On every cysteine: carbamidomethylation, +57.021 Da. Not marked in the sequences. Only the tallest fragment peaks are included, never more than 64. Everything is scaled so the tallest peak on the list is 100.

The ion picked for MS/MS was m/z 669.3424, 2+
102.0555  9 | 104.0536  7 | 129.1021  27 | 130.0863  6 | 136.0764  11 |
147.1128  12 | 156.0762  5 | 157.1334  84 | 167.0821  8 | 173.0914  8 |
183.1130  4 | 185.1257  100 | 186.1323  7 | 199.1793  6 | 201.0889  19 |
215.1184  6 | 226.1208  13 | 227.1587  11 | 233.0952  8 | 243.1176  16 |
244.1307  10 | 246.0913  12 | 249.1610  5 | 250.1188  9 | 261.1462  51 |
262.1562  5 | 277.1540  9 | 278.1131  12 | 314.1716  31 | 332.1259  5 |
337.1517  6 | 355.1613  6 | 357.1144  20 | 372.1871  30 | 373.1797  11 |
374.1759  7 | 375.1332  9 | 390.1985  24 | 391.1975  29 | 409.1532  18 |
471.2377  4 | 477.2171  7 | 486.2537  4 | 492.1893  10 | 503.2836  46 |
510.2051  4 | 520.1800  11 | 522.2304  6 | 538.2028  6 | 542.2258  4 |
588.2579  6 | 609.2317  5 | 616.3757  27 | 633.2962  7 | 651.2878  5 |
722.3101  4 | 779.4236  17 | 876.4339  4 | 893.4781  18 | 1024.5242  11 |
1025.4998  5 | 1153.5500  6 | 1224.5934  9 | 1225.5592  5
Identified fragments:
* 147.1128 = y1 +K
* 390.1985 = y3 +EN
* 503.2836 = y4 +L
* 616.3757 = y5 +L
* 779.4236 = y6 +Y
* 893.4781 = y7 +N
* 1024.5242 = y8 +M
* 1153.5500 = y9 +E
* 1224.5934 = y10 +A
* 185.1257 = b2 +IA
* 314.1716 = b3 +E
* 722.3101 = b6 +MNY
* 129.1021 = y1-H2O
* 130.0863 = y1-NH3
* 244.1307 = y2-NH3
* 372.1871 = y3-H2O
* 486.2537 = y4-NH3
* 876.4339 = y7-NH3
* 542.2258 = b5-NH3
* 157.1334 = a2
* 173.0914 = internal AE-CO
* 201.0889 = internal AE
* 246.0913 = internal MN
* 249.1610 = internal YL-CO
* 250.1188 = internal NY-CO
* 277.1540 = internal YL
* 278.1131 = internal NY
* 332.1259 = internal AEM
* 375.1332 = internal EMN
* 391.1975 = internal NYL
* 409.1532 = internal MNY
* 102.0555 = imm E
* 104.0536 = imm M
* 136.0764 = imm Y
Likeliest peptide: IAEMNYLLENK (confidence 0.99)
PTMs: none
Molecular formula: C59H96N14O19S
Calculated monoisotopic mass: 1336.6697 Da
Intensity explained: 70%
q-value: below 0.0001
From protein: Aminopeptidase PepS (pepS, A0A0H2ZQA9)
Location: 87-97
Species: Streptococcus pneumoniae
Precursor neutral mass: 1336.670 Da
Order not fixed by the main ion series: E9-N10

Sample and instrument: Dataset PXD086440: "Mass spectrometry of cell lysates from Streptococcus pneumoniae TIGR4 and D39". Organisms in this study: Streptococcus pneumoniae TIGR4 and Streptococcus pneumoniae D39. Cell lysates of Streptococcus pneumoniae strains TIGR4, a TIGR4 prp deletion mutant and D39 were fractionated by size-exclusion chromatography to identify an unknown protease. Protein bands from SDS-PAGE of the collected fractions were excised and identified by LC-MS/MS. Experimental condition: strain: TIGR4; genotype: wild type; material: cell lysate; extract: size-exclusion fractions 4-5, >10 kDa, SDS-PAGE band. Enzyme: trypsin. Spectra from Q Exactive HF.